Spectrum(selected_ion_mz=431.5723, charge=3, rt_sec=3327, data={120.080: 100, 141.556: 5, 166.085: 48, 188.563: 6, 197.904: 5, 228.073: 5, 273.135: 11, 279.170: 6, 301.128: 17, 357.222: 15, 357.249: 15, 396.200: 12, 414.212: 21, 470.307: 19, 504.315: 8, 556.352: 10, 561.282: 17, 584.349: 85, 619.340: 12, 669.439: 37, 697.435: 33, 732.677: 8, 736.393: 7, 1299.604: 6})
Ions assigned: 357.249 y3 +PLK, 504.315 y4 +F, 619.340 y5 +D, 301.128 b2 +HY, 414.212 b3 +I, 561.282 b4 +F, 396.200 b3-H2O, 273.135 a2, 120.080 F immonium
Peptide: HYIFLDFPLK - 99%
Modifications: none | Monoisotopic mass: 1291.6965 Da | Precursor mass error: -1.1 ppm | Explained intensity: 42% | Residues the ladder does not order: H1-Y2, P8-K10

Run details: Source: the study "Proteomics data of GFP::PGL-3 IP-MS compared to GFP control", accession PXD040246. Sample origin: Caenorhabditis elegans. Proteolysis: trypsin. Peptides were fragmented with HCD and the spectra were recorded on Orbitrap Exploris 480.